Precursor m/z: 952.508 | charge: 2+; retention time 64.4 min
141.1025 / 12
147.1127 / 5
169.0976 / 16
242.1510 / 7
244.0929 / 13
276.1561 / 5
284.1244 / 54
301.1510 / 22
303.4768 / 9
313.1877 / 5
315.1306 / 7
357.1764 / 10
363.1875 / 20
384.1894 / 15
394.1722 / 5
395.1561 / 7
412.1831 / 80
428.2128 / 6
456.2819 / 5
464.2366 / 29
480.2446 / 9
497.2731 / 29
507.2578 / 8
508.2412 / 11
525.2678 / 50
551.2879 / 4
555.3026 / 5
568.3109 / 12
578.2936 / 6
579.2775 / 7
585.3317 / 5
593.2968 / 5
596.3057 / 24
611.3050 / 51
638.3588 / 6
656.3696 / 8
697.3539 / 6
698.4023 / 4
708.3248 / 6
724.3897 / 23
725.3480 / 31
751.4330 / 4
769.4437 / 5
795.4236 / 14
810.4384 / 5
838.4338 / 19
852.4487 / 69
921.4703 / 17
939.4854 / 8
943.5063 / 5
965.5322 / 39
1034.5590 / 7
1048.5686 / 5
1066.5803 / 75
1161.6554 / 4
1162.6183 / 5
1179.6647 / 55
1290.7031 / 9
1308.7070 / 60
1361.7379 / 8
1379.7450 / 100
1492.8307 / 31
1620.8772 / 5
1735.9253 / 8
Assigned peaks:
147.1127 y(1) +K
276.1561 y(2) +E
363.1875 y(3) +S
464.2366 y(4) +T
611.3050 y(5) +F
724.3897 y(6) +I
795.4236 y(7) +A
852.4487 y(8) +G
965.5322 y(9) +L
1066.5803 y(10) +T
1179.6647 y(11) +L
1308.7070 y(12) +E
1379.7450 y(13) +A
1492.8307 y(14) +L
1620.8772 y(15) +Q
1735.9253 y(16) +D
169.0976 b(2) +PA
284.1244 b(3) +D
412.1831 b(4) +Q
525.2678 b(5) +L
596.3057 b(6) +A
725.3480 b(7) +E
838.4338 b(8) +L
939.4854 b(9) +T
593.2968 y(5)-H2O
1048.5686 y(10)-H2O
1161.6554 y(11)-H2O
1290.7031 y(12)-H2O
1361.7379 y(13)-H2O
394.1722 b(4)-H2O
395.1561 b(4)-NH3
507.2578 b(5)-H2O
508.2412 b(5)-NH3
578.2936 b(6)-H2O
579.2775 b(6)-NH3
708.3248 b(7)-NH3
921.4703 b(9)-H2O
1034.5590 b(10)-H2O
1162.6183 b(12)-H2O
141.1025 a(2)
384.1894 a(4)
497.2731 a(5)
568.3109 a(6)
697.3539 a(7)
810.4384 a(8)
943.5063 parent-H2O²⁺
242.1510 int. QL
244.0929 int. DQ
313.1877 int. QLA
315.1306 int. ADQ
357.1764 int. DQL
428.2128 int. ADQL
Top hit: PADQLAELTLGAIFTSEK 0.99
Molecular formula: C85H138N20O29
Monoisotopic mass: 1902.9939 Da
Matched intensity: 93%
Bonds covered: 16 of 17
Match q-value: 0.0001
Protein match: Asparagine--tRNA ligase, cytoplasmic (AsnRS, Q9V434)
Protein positions: 2-19
Taxon: Drosophila melanogaster
Observed mass: 1903.001 Da
Residues whose order the peaks leave open: P1-A2

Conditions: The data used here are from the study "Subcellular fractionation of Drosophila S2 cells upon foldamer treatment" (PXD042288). The sample comes from Drosophila melanogaster. Experimental condition: material: cultured cells; medium: Schneider's Drosophila medium; time: 48 h. The protease here was trypsin. The instrument in this experiment was Q Exactive HF; ions were fragmented by HCD.